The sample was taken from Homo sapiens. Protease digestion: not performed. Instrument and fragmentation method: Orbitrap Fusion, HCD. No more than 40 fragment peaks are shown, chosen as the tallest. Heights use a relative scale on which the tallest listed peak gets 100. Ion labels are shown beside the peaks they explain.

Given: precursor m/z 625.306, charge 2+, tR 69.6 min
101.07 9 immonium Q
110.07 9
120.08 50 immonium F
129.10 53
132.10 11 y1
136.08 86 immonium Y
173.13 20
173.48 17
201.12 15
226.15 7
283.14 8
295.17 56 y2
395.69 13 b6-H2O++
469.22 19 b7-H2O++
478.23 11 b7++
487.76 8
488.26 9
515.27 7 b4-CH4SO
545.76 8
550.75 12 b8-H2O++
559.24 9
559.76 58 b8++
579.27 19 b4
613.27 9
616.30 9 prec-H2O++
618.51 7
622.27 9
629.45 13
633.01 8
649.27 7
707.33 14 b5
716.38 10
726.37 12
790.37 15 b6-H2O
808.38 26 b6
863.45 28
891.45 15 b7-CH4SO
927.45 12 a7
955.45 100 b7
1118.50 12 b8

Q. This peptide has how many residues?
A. It has 9 residues.

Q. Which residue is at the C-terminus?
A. Residue: leucine or isoleucine (L/I).

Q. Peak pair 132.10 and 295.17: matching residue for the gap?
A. The interval measures 163.07 and matches tyrosine (Y), residue mass 163.06.

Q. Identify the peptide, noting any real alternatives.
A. RM(ox)FQQTFYL
Estimated confidence: 99%
Alternative assignments: none